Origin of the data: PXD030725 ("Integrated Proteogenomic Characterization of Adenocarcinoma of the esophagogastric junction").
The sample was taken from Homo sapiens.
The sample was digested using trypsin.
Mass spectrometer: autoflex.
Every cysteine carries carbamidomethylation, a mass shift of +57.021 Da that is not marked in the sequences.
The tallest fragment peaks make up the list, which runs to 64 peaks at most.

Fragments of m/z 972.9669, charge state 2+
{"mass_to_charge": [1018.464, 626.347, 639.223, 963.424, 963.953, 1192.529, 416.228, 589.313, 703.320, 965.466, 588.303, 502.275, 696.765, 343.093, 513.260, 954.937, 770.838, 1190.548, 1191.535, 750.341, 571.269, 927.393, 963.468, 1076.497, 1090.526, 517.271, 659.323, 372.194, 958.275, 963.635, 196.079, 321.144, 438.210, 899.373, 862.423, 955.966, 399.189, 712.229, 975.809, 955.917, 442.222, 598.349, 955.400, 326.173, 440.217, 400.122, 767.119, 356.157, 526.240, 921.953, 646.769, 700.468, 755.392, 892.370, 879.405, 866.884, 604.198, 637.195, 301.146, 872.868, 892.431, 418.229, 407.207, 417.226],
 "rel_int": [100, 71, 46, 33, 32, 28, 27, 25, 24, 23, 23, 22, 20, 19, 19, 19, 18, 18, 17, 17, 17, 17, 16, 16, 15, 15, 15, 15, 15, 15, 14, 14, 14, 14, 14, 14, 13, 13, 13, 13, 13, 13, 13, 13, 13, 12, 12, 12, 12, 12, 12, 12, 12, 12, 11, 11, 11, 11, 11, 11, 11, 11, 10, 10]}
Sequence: LGEAAALENNTGSEATGPSR [80%] or something unlisted [20%]
Fragment assignments: 416.228 = y4, 442.222 = b5, 513.260 = b6, 517.271 = y5, 588.303 = y6, 626.347 = b7, 755.392 = b8, 879.405 = y18-NH3^2, 963.953 = precursor-H2O^2, 965.466 = b10-H2O, 1076.497 = y11, 1190.548 = y12